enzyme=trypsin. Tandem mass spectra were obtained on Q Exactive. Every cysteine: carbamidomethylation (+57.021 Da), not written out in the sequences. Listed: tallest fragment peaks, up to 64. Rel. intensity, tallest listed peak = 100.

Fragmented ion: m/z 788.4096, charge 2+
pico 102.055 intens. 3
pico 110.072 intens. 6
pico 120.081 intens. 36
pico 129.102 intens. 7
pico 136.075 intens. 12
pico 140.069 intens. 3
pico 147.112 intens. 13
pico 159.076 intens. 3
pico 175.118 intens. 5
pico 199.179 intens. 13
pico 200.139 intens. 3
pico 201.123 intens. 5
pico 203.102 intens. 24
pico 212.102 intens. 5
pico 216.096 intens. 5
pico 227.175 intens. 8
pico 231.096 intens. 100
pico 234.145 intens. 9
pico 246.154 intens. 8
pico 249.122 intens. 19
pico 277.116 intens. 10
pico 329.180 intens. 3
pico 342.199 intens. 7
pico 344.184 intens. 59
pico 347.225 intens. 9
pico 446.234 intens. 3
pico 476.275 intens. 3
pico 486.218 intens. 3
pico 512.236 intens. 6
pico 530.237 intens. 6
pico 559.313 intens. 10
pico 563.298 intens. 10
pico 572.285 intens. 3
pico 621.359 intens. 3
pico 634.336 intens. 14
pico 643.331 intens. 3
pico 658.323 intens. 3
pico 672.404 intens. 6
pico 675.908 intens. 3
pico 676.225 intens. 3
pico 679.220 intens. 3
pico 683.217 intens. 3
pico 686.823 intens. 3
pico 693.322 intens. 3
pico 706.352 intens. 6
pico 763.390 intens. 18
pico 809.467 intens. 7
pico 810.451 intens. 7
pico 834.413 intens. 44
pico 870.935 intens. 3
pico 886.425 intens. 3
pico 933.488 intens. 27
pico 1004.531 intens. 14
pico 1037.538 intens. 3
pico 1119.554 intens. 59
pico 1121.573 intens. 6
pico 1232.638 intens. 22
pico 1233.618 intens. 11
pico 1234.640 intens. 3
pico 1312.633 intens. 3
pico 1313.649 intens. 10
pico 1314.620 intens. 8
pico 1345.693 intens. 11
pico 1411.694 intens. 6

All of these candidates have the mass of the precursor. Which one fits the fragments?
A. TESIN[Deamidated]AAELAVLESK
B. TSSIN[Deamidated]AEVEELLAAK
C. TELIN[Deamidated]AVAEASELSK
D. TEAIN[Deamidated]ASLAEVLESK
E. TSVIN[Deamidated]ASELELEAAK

C, that is, TELIN[Deamidated]AVAEASELSK. b and y ions with a match: 4 for A, 1 for B, 16 for C, 5 for D and 1 for E.

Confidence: very strong
Peak identities: 102.055: imm E; 129.102: y1-H2O; 147.112: y1; 159.076: AS internal; 199.179: LI-CO internal; 201.123: LS internal; 203.102: a2; 227.175: LI internal; 231.096: b2; 234.145: y2; 344.184: b3; 347.225: y3; 476.275: y4; 563.298: y5; 572.285: b5; 634.336: y6; 643.331: b6; 763.390: y7; 834.413: y8; 933.488: y9; 1004.531: y10; 1119.554: y11; 1232.638: y12; 1411.694: b14-H2O